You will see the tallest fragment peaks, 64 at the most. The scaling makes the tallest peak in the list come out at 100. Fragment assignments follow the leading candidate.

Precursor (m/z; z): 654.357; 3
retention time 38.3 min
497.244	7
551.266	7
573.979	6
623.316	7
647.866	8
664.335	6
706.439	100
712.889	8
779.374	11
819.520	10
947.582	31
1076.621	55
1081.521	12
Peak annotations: y6 (706.44); y7 +I (819.52); y9 +GA (947.58); y10 +E (1076.62)
Candidate sequences:
1. SAALAADEGVEGAIPALLHR, 60%
2. another sequence or form, 40%
Measured neutral mass: 1960.049 Da

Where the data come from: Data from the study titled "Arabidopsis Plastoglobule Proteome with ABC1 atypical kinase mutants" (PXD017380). The sample derives from Arabidopsis thaliana. The proteins underwent trypsin digestion. Spectra were acquired on Q Exactive.